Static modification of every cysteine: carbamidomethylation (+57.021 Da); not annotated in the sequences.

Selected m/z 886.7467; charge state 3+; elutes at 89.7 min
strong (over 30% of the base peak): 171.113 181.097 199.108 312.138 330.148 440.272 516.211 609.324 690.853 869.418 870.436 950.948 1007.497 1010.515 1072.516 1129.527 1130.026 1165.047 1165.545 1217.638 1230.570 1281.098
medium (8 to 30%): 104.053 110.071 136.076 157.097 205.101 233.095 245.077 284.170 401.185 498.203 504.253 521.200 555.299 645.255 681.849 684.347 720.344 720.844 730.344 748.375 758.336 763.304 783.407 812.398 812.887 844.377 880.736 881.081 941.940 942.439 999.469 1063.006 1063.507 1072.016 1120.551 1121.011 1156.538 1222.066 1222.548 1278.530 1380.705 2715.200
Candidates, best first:
1. PTMADELYNQDYPIHSVEDRHK (confidence 99%)
Elemental formula: C115H172N32O39S
Theoretical neutral mass: 2657.2180 Da
Error: +0.1 ppm
Matched intensity: 88%
Bonds covered: 19 of 21
Protein's organism: Homo sapiens
Annotated peaks: 104.05 Imm-M, 110.07 Imm-H, 136.08 Imm-Y, 171.11 a2+, 181.10 b2-H2O+, 199.11 b2+, 205.10 internal TM-CO, 233.10 internal TM, 245.08 internal DE, 284.17 y2+, 312.14 b3-H2O+, 330.15 b3+, 401.19 b4+, 440.27 y3+, 498.20 b5-H2O+, 504.25 y8++, 516.21 b5+, 521.20 internal YNQD, 555.30 y4+, 609.32 y10++, 645.26 b6+, 681.85 y11-H2O++, 684.35 y5+, 690.85 y11++, 730.34 a7+, 748.38 y12++, 758.34 b7+, 783.41 y6+, 812.40 y13++, 869.42 y14++, 870.44 y7+, 880.74 precursor-H2O+++, 881.08 precursor-NH3+++, 941.94 y15-H2O++, 942.44 y15-NH3++, 950.95 y15++, 1007.50 y8+, 1063.01 y17-H2O++, 1063.51 y17-NH3++, 1072.02 y17++, 1072.52 y17++ iso1, 1121.01 y18-NH3++, 1129.53 y18++, 1130.03 y18++ iso1, 1156.54 y19-NH3++, 1165.05 y19++, 1165.55 y19++ iso1, 1217.64 y10+, 1222.07 y20-NH3++, 1230.57 y20++, 1278.53 b11+, 1281.10 y21++, 1380.71 y11+

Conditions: Biological source: Homo sapiens. Recorded for this sample: method: Q Exactive, LC-MS/MS. The proteins had been digested by trypsin. The experiment used HCD for fragmentation.